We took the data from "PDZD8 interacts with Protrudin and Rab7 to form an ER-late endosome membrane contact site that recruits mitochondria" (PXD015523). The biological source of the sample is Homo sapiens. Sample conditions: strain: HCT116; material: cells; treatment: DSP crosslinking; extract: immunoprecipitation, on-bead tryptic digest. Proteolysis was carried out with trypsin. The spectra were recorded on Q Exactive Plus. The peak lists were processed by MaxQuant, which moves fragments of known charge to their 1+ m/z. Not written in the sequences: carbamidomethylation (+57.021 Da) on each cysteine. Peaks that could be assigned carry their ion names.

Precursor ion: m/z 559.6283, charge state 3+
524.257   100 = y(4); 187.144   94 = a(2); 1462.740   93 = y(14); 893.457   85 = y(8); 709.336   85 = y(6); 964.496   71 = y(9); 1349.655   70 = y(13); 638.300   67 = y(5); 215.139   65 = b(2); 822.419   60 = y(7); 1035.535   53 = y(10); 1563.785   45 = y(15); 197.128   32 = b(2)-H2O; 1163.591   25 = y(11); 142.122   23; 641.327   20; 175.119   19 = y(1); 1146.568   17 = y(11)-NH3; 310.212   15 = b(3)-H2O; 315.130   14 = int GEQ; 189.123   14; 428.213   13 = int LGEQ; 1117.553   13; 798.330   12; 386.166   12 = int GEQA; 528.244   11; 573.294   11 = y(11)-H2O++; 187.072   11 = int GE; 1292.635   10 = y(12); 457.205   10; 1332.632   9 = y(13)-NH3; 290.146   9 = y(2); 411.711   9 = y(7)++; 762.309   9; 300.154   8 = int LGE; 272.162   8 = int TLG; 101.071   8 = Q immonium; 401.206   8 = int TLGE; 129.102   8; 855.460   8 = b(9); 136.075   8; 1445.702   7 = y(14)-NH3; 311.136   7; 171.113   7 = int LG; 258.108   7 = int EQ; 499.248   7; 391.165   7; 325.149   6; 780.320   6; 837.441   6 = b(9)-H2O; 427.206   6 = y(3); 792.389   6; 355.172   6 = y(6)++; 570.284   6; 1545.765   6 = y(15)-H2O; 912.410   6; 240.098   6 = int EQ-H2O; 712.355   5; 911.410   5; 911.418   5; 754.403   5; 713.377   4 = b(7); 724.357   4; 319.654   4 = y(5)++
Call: ITLGEQAAALANPHDR, 99%
Formula: C71H117N23O24
Precursor mass error: -0.7 ppm
Explained intensity: 86%
Bond coverage: 15 of 15
Source protein: Probable E3 ubiquitin-protein ligase HERC1 (HERC1, Q15751)
Measured neutral mass: 1675.863 Da